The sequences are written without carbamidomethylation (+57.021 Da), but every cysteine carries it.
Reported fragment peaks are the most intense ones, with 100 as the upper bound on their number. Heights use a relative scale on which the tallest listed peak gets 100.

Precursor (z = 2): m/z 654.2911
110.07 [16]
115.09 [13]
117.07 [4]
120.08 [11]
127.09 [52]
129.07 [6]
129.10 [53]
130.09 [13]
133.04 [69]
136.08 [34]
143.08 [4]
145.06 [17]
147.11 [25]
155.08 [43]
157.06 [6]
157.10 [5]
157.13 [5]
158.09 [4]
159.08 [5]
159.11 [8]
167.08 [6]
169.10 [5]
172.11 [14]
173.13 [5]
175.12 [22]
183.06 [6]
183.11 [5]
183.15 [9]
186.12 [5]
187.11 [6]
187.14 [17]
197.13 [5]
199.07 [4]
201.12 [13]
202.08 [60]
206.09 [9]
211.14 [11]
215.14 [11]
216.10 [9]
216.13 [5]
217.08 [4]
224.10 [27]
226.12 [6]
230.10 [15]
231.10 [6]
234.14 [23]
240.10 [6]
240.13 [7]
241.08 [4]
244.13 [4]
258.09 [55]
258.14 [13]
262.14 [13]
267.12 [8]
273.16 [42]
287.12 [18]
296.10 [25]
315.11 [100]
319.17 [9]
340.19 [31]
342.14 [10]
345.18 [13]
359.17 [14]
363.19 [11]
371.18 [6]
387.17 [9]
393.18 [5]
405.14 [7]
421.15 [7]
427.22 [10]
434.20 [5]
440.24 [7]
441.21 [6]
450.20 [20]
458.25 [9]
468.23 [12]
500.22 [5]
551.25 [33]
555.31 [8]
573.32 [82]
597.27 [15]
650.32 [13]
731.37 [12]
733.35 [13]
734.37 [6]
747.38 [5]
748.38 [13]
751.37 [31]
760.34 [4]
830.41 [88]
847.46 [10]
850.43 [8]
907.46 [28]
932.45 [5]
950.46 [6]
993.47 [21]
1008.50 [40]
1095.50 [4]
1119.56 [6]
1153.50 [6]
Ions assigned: 147.11 is y1; 234.14 is y2; 363.19 is y3; 573.32 is y5; 733.35 is y6; 830.41 is y7; 993.47 is y8; 1153.50 is y9; 155.08 is b2; 315.11 is b3; 129.10 is y1-H2O; 130.09 is y1-NH3; 216.13 is y2-H2O; 345.18 is y3-H2O; 555.31 is y5-H2O; 127.09 is a2; 287.12 is a3; 340.19 is internal PLE; 371.18 is internal CPL; 421.15 is internal PCY; 427.22 is internal PLES; 468.23 is internal PCPL; 500.22 is internal CPLE; 597.27 is internal PCPLE; 133.04 is imm(C(cam)); 136.08 is imm(Y)
Assignment: GPCYPCPLESK [near certain]
Modified residues: only the fixed ones; Formula: C56H86N14O18S2; Share of listed intensity explained: 46%; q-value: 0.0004

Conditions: The study covers Spodoptera frugiperda and Trichoplusia ni. The sample: strain: Sf21; material: cells; extract: tryptic peptides, high pH reversed-phase prefractionated; method: MaxQuant Andromeda peak list, HCD FTMS. Proteolysis: trypsin. Where isotope peaks gave a fragment's charge, it was converted to its singly charged m/z.